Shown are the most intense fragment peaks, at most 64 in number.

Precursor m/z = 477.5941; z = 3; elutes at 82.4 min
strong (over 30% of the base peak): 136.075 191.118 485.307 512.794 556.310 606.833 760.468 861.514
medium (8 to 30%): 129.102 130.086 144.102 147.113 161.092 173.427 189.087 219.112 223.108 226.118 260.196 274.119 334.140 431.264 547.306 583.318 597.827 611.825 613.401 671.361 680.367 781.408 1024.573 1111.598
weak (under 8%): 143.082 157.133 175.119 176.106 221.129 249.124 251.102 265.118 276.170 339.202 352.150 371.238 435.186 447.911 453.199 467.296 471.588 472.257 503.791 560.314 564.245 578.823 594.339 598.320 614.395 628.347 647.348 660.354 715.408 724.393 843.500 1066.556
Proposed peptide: AFTSYTFKPQLK (0.99)
Formula: C69H103N15O18 | Calculated monoisotopic mass: 1429.7606 Da | Precursor error: -0.1 ppm | Cleavages seen: 10 of 11 | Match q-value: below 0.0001 | Measured neutral mass: 1429.760 Da
Assigned peaks:
mz,ion
191.118,a2+
606.833,y10++
485.307,y4+
861.514,y7+
136.075,Y immonium
556.310,y9++
760.468,y6+
512.794,y8++
129.102,y1-H2O+
671.361,y11-H2O++
1024.573,y8+
219.112,b2+
613.401,y5+
147.113,y1+
597.827,y10-H2O++
334.140,int TSY-H2O
431.264,y7++
223.108,int SY-CO
161.092,int TS-CO
189.087,int TS
130.086,y1-NH3+
680.367,y11++
547.306,y9-H2O++
226.118,int PQ
260.196,y2+
221.129,int FT-CO
471.588,p-H2O+++
339.202,int PQL
265.118,int YT
467.296,y4-H2O+
352.150,int TSY
276.170,int FK
503.791,y8-H2O++
598.320,y10-NH3++
249.124,int FT
251.102,int SY
453.199,int TSYT
843.500,y7-H2O+

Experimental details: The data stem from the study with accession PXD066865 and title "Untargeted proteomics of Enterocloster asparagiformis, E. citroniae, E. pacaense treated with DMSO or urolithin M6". Proteins were subjected to digestion with trypsin. Acquisition was done on Orbitrap Fusion.